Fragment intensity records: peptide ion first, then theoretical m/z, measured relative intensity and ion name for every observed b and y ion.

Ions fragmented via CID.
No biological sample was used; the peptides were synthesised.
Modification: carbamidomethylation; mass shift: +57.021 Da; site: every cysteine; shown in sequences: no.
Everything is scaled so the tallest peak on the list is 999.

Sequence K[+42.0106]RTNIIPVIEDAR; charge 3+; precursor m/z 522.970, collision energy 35
246.156	20	y2
328.198	70	b5²⁺
361.183	10	y3
384.740	999	b6²⁺
400.219	979	y7²⁺
433.266	30	b7²⁺
456.761	40	y8²⁺
482.801	50	b8²⁺
490.226	40	y4
539.343	50	b9²⁺
603.310	50	y5
603.864	20	b10²⁺
655.389	410	b5
661.377	20	b11²⁺
696.896	10	b12²⁺
702.378	20	y6
768.473	480	b6
799.431	899	y7

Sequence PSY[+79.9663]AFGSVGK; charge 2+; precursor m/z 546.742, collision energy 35
185.092	140	b2
204.134	450	y2
303.203	250	y3
390.235	170	y4
428.122	380	b3
447.256	689	y5
454.699	10	y8²⁺
498.215	290	y9²⁺
499.159	609	b4
594.325	569	y6
646.227	320	b5
665.362	519	y7
703.249	140	b6
790.281	130	b7
889.349	120	b8
908.391	949	y8
946.371	90	b9
995.423	999	y9

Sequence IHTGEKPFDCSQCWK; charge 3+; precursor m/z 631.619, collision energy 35
251.150	203	b2
352.198	34	b3
513.256	34	b9²⁺
614.250	85	y9²⁺
771.329	271	y12²⁺
821.853	999	y13²⁺
868.344	68	y6
873.872	34	b14²⁺
1227.492	34	y9

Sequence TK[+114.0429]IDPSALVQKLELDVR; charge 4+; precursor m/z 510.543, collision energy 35
229.142	20	b3²⁺
251.653	10	y4²⁺
274.187	160	y2
344.193	20	b2
367.221	70	y9³⁺
372.716	10	y6²⁺
378.698	60	b6²⁺
389.214	40	y3
404.915	480	y10³⁺
414.217	150	b7²⁺
428.594	150	y11³⁺
432.582	30	b11³⁺
436.764	30	y7²⁺
457.277	40	b3
470.759	380	b8²⁺
489.956	80	y13³⁺
500.793	200	y8²⁺
502.298	80	y4
520.293	50	b9²⁺
550.327	999	y9²⁺
565.993	30	y15³⁺
572.304	40	b4
606.869	290	y10²⁺
631.341	50	y5
642.388	150	y11²⁺
648.370	100	b11²⁺
704.912	30	b12²⁺
756.389	60	b6
769.433	40	b13²⁺
825.975	20	b14²⁺
827.426	180	b7
940.510	30	b8

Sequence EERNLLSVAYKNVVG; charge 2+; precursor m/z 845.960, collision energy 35
375.711	10	y7²⁺
388.219	20	y4
415.194	40	b3
425.245	20	y8²⁺
468.761	20	y9²⁺
471.256	20	b8²⁺
506.775	50	b9²⁺
516.314	140	y5
529.237	50	b4
581.845	20	y11²⁺
588.306	60	b10²⁺
638.867	30	y12²⁺
642.321	170	b5
652.354	80	b11²⁺
679.377	180	y6
709.375	689	b12²⁺
716.917	170	y13²⁺
750.414	549	y7
755.405	669	b6
758.910	699	b13²⁺
781.438	480	y14²⁺
808.444	619	b14²⁺
936.515	120	y9
941.505	999	b8
1012.542	909	b9
1049.599	50	y10
1162.683	20	y11
1175.605	909	b10
1276.726	30	y12
1303.700	320	b11
1432.827	30	y13

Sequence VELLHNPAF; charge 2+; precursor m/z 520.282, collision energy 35
166.086	90	y1
229.118	60	b2
334.176	40	y3
342.202	20	b3
402.224	40	b7²⁺
406.227	40	y7²⁺
437.743	999	b8²⁺
448.219	30	y4
455.286	20	b4
470.748	10	y8²⁺
585.278	40	y5
592.345	50	b5
698.362	50	y6
706.388	70	b6
803.441	10	b7
811.446	140	y7
874.478	370	b8

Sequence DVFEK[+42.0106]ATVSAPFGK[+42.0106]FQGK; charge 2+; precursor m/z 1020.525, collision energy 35
479.261	60	y4
649.367	10	y5
661.319	40	b5
690.370	10	y13²⁺
706.388	70	y6
732.356	80	b6
775.422	20	y14²⁺
833.404	70	b7
839.944	20	y15²⁺
853.457	30	y7
913.478	30	y16²⁺
932.472	230	b8
947.473	10	b17²⁺
950.509	769	y8
1090.542	50	b10
1108.579	999	y10
1207.647	110	y11
1308.695	140	y12
1379.732	70	y13
1549.837	10	y14
1561.790	40	b14
1708.858	20	b15
1836.917	20	b16

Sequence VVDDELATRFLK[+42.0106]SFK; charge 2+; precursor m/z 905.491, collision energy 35
294.181	70	y2
314.171	20	b3
381.213	270	y3
429.198	40	b4
484.290	10	y7²⁺
500.259	40	b9²⁺
551.319	290	y4
558.241	50	b5
570.332	40	y9²⁺
573.793	30	b10²⁺
626.874	120	y10²⁺
630.335	20	b11²⁺
664.403	90	y5
671.325	40	b6
691.396	999	y11²⁺
715.388	60	b12²⁺
742.362	50	b7
748.909	909	y12²⁺
758.904	30	b13²⁺
806.422	330	y13²⁺
811.471	220	y6
832.438	20	b14²⁺
843.409	20	b8
855.957	70	y14²⁺
967.572	120	y7
999.511	210	b9
1068.620	220	y8
1139.657	250	y9
1146.579	170	b10
1252.741	130	y10
1259.663	569	b11
1381.784	40	y11
1429.769	509	b12
1496.811	20	y12
1516.801	160	b13
1611.838	50	y13
1663.869	190	b14

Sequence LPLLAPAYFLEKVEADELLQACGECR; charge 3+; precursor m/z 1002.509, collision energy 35
324.228	60	b3
335.150	40	y2
437.312	40	b4
464.192	20	y3
497.216	10	y8²⁺
508.349	130	b5
521.214	90	y4
676.439	20	b7
681.244	200	y5
728.434	30	b13²⁺
752.281	270	y6
775.832	10	y13²⁺
792.955	40	b14²⁺
825.367	10	y14²⁺
828.474	20	b15²⁺
839.503	30	b8
880.340	280	y7
885.987	30	b16²⁺
889.414	40	y15²⁺
950.509	60	b17²⁺
953.935	100	y16²⁺
986.571	50	b9
993.424	110	y8
1007.051	30	b18²⁺
1063.593	80	b19²⁺
1084.012	20	y18²⁺
1099.655	40	b10
1106.508	100	y9
1127.622	120	b20²⁺
1163.141	110	b21²⁺
1165.543	20	y19²⁺
1201.062	20	y20²⁺
1228.698	40	b11
1235.551	60	y10
1243.156	80	b22²⁺
1249.588	999	y21²⁺
1271.667	10	b23²⁺
1336.188	30	b24²⁺
1341.649	150	y23²⁺
1350.578	50	y11
1356.793	30	b12
1398.191	20	y24²⁺
1421.615	40	y12
1446.717	20	y25²⁺
1455.861	20	b13
1550.657	30	y13
1649.726	10	y14

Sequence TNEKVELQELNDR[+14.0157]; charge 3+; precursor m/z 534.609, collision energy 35
189.135	110	y1
216.098	160	b2
266.148	50	y4²⁺
304.162	110	y2
330.669	50	y5²⁺
345.140	80	b3
351.177	10	b6²⁺
394.698	230	y6²⁺
407.719	160	b7²⁺
418.204	799	y3
451.241	180	y7²⁺
471.748	799	b8²⁺
473.235	70	b4
515.762	50	y8²⁺
531.289	120	y4
565.296	40	y9²⁺
572.304	60	b5
592.812	340	b10²⁺
629.344	220	y10²⁺
649.833	50	b11²⁺
660.331	999	y5
693.865	599	y11²⁺
701.346	210	b6
707.346	30	b12²⁺
750.886	50	y12²⁺
788.390	130	y6
814.430	270	b7
901.474	10	y7
942.489	110	b8
1071.532	90	b9

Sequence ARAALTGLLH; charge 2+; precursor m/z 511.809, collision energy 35
156.077	320	y1
228.146	20	b2
269.161	130	y2
270.661	20	y5²⁺
377.732	20	b8²⁺
382.245	20	y3
398.240	10	y8²⁺
439.266	40	y4
476.290	20	y9²⁺
483.304	60	b5
540.314	40	y5
584.352	30	b6
641.373	70	b7
653.398	20	y6
724.435	10	y7
754.457	330	b8
795.472	30	y8
867.541	999	b9

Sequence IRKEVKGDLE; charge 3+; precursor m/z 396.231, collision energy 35
148.060	120	y1
261.145	20	y2
264.169	20	b4²⁺
313.703	20	b5²⁺
377.750	60	b6²⁺
463.775	210	b8²⁺
520.317	999	b9²⁺
527.330	20	b4
626.398	10	b5